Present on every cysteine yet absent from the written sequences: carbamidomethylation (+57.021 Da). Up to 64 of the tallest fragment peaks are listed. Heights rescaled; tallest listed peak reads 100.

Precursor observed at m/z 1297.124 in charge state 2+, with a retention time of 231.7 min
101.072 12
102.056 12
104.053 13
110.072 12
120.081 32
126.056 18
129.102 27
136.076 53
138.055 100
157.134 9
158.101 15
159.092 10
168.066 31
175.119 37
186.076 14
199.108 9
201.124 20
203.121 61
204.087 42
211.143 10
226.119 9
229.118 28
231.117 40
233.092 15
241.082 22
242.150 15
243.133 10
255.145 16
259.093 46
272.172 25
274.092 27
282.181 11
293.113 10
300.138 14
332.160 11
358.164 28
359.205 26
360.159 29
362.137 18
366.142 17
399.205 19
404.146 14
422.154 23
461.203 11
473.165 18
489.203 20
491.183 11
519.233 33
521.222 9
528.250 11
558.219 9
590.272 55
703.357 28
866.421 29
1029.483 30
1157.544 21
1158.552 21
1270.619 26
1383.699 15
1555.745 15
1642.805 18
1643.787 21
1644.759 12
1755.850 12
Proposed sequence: MVEEYSVLSGDILQYYLACSPR, almost certain
Formula: C115H177N27O37S2; Protein: Protein tweety homolog 3 (TTYH3, Q9C0H2); Species: Homo sapiens; Neutral mass: 2592.233 Da
Marked peaks:
101.072 12 immonium Q
102.056 12 immonium E
104.053 13 immonium M
110.072 12 ?
120.081 32 ?
126.056 18 ?
129.102 27 ?
136.076 53 immonium Y
138.055 100 ?
157.134 9 ?
158.101 15 ?
159.092 10 ?
168.066 31 ?
175.119 37 y1
186.076 14 ?
199.108 9 ?
201.124 20 internal LS
203.121 61 a2
204.087 42 ?
211.143 10 ?
226.119 9 ?
229.118 28 internal VE
231.117 40 b2
233.092 15 ?
241.082 22 internal EE-H2O
242.150 15 internal LQ
243.133 10 ?
255.145 16 y2-NH3
259.093 46 internal EE
272.172 25 y2
274.092 27 ?
282.181 11 ?
293.113 10 internal EY
300.138 14 ?
332.160 11 a3
358.164 28 internal VEE
359.205 26 y3
360.159 29 b3
362.137 18 ?
366.142 17 ?
399.205 19 ?
404.146 14 internal EEY-H2O
422.154 23 internal EEY
461.203 11 ?
473.165 18 ?
489.203 20 b4
491.183 11 ?
519.233 33 y4
521.222 9 internal VEEY
528.250 11 ?
558.219 9 ?
590.272 55 y5
703.357 28 y6
866.421 29 y7
1029.483 30 y8
1157.544 21 y9
1158.552 21 y9+i
1270.619 26 y10
1383.699 15 y11
1555.745 15 ?
1642.805 18 y14
1643.787 21 ?
1644.759 12 ?
1755.850 12 ?

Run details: The sample analysed here came from Homo sapiens. Proteins were cut into peptides with trypsin. Fragmentation: HCD.